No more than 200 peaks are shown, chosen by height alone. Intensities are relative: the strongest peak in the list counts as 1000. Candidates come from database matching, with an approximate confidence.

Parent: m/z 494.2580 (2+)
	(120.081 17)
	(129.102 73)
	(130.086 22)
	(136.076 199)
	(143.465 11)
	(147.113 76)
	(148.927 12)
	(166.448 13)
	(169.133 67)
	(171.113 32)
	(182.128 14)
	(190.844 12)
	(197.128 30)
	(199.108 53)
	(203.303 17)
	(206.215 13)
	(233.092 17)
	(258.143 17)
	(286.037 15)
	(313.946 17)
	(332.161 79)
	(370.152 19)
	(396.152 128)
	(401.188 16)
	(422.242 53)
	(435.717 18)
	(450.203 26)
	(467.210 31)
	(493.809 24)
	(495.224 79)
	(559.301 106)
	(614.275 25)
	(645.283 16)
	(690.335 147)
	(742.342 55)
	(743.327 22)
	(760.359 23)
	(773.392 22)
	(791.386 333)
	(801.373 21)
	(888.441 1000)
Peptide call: VPTMHFQK, 99%
Modifications: none | Formula: C45H70N12O11S | Mass error: +0.7 ppm | Matched intensity: 71% | Backbone bonds with an ion: 6 of 7 | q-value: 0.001
Assignments: 147.113 (y1), 422.242 (y3), 559.301 (y4), 690.335 (y5), 791.386 (y6), 888.441 (y7), 197.128 (b2), 129.102 (y1-H2O), 130.086 (y1-NH3), 258.143 (y2-NH3), 435.717 (y7-H2O++), 169.133 (a2), 171.113 (int PT-CO), 199.108 (int PT), 370.152 (int TMH), 467.210 (int PTMH), 614.275 (int PTMHF), 120.081 (Imm-F)

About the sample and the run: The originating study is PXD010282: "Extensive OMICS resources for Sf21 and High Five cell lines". The study covers Spodoptera frugiperda and Trichoplusia ni. The sample: strain: High Five; material: cells; extract: tryptic peptides, high pH reversed-phase prefractionated; method: MaxQuant Andromeda peak list, HCD FTMS. The digestion used trypsin. Fragments with a clear isotope pattern were recalculated as singly charged ions.